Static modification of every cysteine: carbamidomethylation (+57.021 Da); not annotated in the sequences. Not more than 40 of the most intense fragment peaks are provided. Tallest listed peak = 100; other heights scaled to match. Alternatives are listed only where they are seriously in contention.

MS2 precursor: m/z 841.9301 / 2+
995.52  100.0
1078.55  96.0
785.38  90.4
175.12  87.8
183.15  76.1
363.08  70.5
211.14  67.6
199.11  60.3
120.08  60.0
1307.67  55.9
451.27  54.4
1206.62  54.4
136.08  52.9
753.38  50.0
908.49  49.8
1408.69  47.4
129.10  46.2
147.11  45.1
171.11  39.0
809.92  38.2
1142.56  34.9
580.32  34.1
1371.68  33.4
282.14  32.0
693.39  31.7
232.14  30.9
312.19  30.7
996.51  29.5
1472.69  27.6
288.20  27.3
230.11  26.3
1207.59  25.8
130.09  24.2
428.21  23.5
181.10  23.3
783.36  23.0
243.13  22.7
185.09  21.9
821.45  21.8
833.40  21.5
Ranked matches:
#1 LPTTQM[Oxidation]SSQLEYLR (confidence 99%)
PTMs: oxidation on M6 | Monoisotopic mass: 1681.8345 Da | Precursor error: +6.6 ppm | Cleavages seen: 12 of 13 | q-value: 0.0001
Labelled peaks:
136.08 immonium Y
171.11 internal PT-CO
175.12 y1
181.10 internal PT-H2O
183.15 a2
199.11 internal PT
211.14 b2
230.11 internal TQ
243.13 internal LE
288.20 y2
312.19 b3
428.21 internal PTTQ
451.27 y3
580.32 y4
693.39 y5
753.38 y13-CH4SO 2+
785.38 y13 2+
809.92 precursor-CH4SO 2+
821.45 y6
908.49 y7
995.52 y8
1078.55 y9-CH4SO
1142.56 y9
1206.62 y10-CH4SO
1307.67 y11-CH4SO
1472.69 y12

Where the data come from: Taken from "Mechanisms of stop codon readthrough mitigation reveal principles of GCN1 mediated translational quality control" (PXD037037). Organisms in this study: Caenorhabditis elegans and Homo sapiens. The digesting enzyme was trypsin. The instrument in this experiment was Q Exactive HF; ions were fragmented by HCD.